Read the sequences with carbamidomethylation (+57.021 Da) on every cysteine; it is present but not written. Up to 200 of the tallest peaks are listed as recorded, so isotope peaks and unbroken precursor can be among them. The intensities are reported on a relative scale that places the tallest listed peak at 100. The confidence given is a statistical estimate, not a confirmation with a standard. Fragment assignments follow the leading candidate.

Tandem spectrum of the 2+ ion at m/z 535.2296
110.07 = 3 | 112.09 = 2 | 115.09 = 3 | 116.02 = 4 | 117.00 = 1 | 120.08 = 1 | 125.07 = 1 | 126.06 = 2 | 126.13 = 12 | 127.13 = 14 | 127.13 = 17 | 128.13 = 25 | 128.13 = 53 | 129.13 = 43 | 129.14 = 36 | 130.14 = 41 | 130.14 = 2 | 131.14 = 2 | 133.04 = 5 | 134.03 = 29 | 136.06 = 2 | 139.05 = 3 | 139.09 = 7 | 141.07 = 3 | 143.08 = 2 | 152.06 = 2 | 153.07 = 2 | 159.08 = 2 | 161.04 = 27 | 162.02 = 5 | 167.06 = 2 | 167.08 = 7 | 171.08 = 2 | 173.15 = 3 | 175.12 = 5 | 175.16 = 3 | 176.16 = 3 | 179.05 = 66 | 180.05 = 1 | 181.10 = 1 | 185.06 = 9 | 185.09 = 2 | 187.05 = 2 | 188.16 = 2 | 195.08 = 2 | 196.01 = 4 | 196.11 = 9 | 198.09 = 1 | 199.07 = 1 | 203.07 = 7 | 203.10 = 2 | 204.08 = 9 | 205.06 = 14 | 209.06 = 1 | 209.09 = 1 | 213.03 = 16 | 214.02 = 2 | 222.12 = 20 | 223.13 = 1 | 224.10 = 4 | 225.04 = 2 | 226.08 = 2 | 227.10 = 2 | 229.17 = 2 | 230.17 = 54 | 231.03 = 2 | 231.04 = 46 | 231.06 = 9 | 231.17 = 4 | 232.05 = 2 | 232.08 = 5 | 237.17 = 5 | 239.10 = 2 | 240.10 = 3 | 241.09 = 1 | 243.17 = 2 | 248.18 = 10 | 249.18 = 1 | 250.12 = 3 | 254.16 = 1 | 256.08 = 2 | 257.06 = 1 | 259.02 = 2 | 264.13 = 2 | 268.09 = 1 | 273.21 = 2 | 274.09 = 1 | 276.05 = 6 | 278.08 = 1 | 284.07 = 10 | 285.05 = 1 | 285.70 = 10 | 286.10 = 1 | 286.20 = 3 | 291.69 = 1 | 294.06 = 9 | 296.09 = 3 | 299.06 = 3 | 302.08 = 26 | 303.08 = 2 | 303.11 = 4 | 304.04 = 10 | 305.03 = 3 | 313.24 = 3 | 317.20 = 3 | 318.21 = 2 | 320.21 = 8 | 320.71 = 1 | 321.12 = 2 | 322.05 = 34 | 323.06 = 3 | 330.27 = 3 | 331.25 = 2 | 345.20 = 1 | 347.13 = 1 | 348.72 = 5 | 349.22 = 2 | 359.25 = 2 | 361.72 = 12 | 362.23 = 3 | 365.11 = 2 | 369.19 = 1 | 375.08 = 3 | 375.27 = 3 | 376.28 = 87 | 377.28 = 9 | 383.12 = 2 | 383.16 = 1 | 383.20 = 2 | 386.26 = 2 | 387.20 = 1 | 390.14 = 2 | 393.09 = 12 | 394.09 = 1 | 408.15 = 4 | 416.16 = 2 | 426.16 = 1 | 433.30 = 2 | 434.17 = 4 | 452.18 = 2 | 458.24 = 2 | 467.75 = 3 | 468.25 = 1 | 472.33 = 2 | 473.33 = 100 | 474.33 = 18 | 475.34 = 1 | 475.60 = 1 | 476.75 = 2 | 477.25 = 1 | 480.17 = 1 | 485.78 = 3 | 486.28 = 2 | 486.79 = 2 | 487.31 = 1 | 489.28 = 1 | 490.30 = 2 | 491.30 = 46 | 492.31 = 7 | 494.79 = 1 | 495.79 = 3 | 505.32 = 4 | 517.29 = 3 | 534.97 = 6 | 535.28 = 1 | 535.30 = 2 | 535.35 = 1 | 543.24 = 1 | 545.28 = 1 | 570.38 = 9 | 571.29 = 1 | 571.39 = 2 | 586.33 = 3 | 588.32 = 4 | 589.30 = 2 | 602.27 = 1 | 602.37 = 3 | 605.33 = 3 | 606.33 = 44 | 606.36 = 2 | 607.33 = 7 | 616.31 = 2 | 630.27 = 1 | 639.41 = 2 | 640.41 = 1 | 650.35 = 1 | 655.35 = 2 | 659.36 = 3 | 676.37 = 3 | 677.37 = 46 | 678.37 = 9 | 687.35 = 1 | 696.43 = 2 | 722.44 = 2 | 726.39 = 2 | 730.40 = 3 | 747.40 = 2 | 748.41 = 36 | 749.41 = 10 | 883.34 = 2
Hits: unassigned

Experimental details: Organism of origin: Mus musculus. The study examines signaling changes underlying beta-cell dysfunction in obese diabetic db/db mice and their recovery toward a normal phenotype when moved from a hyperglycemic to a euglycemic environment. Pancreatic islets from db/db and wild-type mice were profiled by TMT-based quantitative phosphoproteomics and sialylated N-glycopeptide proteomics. Experimental condition: strain: C57BL/6J; material: pancreatic islets. MS2 resolution: low (0.5 m/z tolerance).